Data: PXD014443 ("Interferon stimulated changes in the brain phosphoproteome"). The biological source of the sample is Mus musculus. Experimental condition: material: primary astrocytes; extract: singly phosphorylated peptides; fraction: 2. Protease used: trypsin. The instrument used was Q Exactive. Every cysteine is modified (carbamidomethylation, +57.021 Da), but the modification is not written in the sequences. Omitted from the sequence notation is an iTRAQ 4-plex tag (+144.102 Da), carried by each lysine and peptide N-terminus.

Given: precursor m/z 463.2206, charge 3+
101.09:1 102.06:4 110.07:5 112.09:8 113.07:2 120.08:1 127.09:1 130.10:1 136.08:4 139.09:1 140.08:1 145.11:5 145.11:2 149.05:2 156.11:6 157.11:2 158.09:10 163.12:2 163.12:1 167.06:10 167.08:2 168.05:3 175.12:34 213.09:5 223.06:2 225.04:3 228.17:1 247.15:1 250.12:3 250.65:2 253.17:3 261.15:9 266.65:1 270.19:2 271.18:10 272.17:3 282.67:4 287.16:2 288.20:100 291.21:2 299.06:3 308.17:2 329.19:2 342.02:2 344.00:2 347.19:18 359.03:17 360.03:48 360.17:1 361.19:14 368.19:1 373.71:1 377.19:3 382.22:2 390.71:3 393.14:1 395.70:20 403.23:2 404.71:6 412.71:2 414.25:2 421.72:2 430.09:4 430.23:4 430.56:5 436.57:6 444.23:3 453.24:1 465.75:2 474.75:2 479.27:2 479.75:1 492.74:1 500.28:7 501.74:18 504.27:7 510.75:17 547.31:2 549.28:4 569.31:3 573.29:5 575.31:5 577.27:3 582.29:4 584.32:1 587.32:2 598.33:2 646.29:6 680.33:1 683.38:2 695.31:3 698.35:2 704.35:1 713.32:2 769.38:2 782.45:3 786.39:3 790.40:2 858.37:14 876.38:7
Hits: {"YGRAES(+79.97)PDLR": "very high, 99%"}
Monoisotopic mass: 1386.6415 Da | Mass error: -1.1 ppm | Backbone bonds with an ion: 7 of 9 | Measured neutral mass: 1386.640 Da | Order not fixed by the main ion series: G2-R3, A4-E5
Peak assignments: {"y1": 175.12, "y2": 288.20, "y3": 403.23, "y4": 500.28, "y4 2+": 250.65, "b1": 308.17, "b3 2+": 261.15, "b5 2+": 361.19, "y1-H2O": 157.11, "y1-NH3": 158.09, "y2-H2O": 270.19, "y2-NH3": 271.18, "y5-H3PO4": 569.31, "y6-H3PO4": 698.35, "y7-H3PO4": 769.38, "b3-NH3": 504.27, "b4-NH3": 575.31, "b5-NH3": 704.35, "b6-H3PO4": 790.40, "b6-H3PO4 2+": 395.70, "b7-H3PO4 2+": 444.23, "b8-H3PO4 2+": 501.74, "parent-H3PO4 3+": 430.56, "internal-PD": 213.09, "immonium E": 102.06, "immonium R-NH3": 112.09, "immonium Y": 136.08, "whole tag": 145.11}